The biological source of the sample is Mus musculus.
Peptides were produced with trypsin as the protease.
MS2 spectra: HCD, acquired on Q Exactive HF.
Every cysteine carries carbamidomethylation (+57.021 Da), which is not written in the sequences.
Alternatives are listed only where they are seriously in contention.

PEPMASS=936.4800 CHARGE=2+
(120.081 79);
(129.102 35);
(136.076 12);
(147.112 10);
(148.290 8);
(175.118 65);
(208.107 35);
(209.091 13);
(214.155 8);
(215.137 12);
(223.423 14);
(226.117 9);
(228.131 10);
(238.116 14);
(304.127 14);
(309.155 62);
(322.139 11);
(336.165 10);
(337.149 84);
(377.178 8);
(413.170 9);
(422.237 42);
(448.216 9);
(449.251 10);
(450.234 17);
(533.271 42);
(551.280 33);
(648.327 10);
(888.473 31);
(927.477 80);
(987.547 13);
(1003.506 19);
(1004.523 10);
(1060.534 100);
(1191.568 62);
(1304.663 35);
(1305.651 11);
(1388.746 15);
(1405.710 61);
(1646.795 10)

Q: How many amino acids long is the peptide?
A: The peptide has 19 residues.

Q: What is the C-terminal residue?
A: R = arginine.

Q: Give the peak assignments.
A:
175.118	y1 +R
448.216	y4 +SAD
648.327	y6 +SL
1003.506	y10
1060.534	y11 +G
1191.568	y12 +M
1304.663	y13 +L
1405.710	y14 +T
226.117	b2 +QP
208.107	b2-H2O
209.091	b2-NH3
336.165	b4-H2O
337.149	b4-NH3
449.251	b5-H2O
450.234	b5-NH3
551.280	b6-NH3
927.477	p-H2O^2+
215.137	IT internal
228.131	GGI internal

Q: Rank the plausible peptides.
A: QPGAITLMGGGIQSLSADR
Confidence in the match: 0.99
Could also be: none found

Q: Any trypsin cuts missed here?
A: Zero missed sites.